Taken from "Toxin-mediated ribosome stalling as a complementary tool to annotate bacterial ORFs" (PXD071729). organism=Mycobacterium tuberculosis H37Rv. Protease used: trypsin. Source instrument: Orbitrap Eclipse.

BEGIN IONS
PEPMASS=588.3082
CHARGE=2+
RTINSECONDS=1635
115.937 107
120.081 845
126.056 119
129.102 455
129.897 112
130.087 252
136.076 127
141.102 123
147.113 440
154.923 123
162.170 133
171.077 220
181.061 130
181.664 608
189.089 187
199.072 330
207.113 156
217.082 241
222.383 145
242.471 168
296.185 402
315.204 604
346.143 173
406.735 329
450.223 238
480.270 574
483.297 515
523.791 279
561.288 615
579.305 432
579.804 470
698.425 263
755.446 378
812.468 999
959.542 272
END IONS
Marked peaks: 147.113: y1 | 315.204: y3 | 483.297: y5 | 698.425: y7 | 755.446: y8 | 812.468: y9 | 406.735: y9²⁺ | 959.542: y10 | 480.270: y10²⁺ | 523.791: y11²⁺ | 217.082: b2 | 129.102: y1-H2O | 130.087: y1-NH3 | 199.072: b2-H2O | 346.143: b3-H2O | 189.089: a2 | 579.305: p-H2O²⁺ | 579.804: p-NH3²⁺ | 120.081: imm. F
Peptide candidates:
1. ESFGGSKPAPAK (firm, 99%)
Chemical formula: C52H82N14O17
Monoisotopic mass: 1174.5982 Da
Mass error: +3.1 ppm
Bonds covered: 8 of 11
From protein: Translation initiation factor IF-2 (infB, P9WKK1)
Protein positions: 50-61
Neutral mass: 1174.602 Da